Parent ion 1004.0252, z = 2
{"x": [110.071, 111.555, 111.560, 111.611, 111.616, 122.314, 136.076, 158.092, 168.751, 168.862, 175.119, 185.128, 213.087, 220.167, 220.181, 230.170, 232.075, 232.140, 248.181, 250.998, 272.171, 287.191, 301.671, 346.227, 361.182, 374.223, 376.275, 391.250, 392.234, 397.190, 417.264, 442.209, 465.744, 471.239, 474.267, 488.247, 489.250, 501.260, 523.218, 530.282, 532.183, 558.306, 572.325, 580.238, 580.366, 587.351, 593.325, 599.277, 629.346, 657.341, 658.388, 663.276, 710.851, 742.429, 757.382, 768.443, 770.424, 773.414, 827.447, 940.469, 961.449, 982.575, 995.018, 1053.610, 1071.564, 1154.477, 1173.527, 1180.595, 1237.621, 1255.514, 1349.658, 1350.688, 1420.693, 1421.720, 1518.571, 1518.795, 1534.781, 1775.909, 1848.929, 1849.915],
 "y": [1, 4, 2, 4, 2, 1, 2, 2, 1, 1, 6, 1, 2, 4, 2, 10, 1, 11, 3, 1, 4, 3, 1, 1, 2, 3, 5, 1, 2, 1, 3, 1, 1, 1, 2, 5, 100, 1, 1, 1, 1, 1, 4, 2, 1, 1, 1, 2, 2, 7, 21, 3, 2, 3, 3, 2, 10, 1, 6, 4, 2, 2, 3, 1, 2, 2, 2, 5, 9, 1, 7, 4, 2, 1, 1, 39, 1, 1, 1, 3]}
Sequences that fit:
1. [TMT6plex]-GSDPALGPFYDAILEGR: 99%
Formula: C88[13C]4H140N21[15N]O28 | Calculated mass: 2006.0312 Da | Bonds covered: 14 of 16
Fragment annotation:
175.119  y1
232.140  y2
361.182  y3
474.267  y4
587.351  y5
658.388  y6
773.414  y7
1180.595  y10
1237.621  y11
1518.795  y14
287.191  b1
374.223  b2
489.250  b3
657.341  b5
770.424  b6
827.447  b7
1071.564  b9
1349.658  b11
1420.693  b12
1775.909  b15
158.092  y1-NH3
471.239  b3-H2O
346.227  a2
629.346  a5
742.429  a6
995.018  precursor-H2O^2
185.128  AL internal
213.087  DP internal
523.218  PFYD internal
136.076  imm. Y
230.170  cleaved tag

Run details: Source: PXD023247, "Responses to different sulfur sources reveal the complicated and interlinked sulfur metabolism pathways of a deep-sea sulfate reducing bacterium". The sample under study is from Oceanidesulfovibrio marinus. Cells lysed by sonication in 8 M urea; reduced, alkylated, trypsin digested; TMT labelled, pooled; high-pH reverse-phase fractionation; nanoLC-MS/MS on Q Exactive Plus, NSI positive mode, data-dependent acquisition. Conditions of this sample: run type: fraction series; strain: CS1; material: cells. Cleaved with trypsin. Instrument used: Q Exactive Plus. Fragmentation used: HCD.